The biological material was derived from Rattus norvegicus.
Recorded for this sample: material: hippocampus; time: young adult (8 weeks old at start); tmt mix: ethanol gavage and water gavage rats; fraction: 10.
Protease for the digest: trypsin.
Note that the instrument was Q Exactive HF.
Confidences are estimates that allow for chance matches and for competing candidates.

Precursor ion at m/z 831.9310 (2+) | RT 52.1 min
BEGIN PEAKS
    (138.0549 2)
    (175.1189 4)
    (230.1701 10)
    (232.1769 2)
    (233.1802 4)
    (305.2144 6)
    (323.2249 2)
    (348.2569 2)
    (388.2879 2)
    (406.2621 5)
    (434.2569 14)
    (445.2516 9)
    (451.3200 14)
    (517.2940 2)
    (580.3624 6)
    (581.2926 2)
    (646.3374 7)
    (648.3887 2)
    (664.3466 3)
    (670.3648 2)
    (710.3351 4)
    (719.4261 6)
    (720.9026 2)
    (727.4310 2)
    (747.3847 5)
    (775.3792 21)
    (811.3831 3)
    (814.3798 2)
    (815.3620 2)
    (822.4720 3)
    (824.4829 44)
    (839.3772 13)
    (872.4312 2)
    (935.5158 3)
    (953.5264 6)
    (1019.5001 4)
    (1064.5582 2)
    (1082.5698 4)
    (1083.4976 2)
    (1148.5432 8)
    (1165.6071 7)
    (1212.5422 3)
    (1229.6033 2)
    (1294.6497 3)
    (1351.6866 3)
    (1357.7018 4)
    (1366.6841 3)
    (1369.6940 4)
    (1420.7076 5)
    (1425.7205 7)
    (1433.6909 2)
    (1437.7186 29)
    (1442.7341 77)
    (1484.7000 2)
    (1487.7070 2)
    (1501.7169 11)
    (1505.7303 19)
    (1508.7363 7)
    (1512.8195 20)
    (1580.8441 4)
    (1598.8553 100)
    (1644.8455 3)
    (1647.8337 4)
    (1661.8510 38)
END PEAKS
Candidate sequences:
1) [+304.2071]-EM[+15.9949]EEPFEK[+304.2071] | near certain
Mods: a TMTpro tag on the N-terminus, oxidation on M2 and a TMTpro tag on K8
Chemical formula: C61[13C]14H117N11[15N]4O24S
Monoisotopic mass: 1661.8468 Da
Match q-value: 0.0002
Protein: Adenylosuccinate lyase (Adsl, A6HSY1)
Protein's organism: Rattus norvegicus
Observed mass: 1661.847 Da
Order taken from the database: none
Labelled peaks: y1 (451.32), y2 (580.36), y3 (727.43), y4 (824.48), y5 (953.53), y6 (1082.57), y7 (1229.60), b1 (434.26), b2 (581.29), b3 (710.34), b4 (839.38), b6 (1083.50), b7 (1212.54), y5-H2O (935.52), y6-H2O (1064.56), y7-CH4SO (1165.61), b2-CH4SO (517.29), b3-CH4SO (646.34), b4-CH4SO (775.38), b5-CH4SO (872.43), b6-CH4SO (1019.50), b7-CH4SO (1148.54), a1 (406.26), a4 (811.38), cleaved tag (305.21)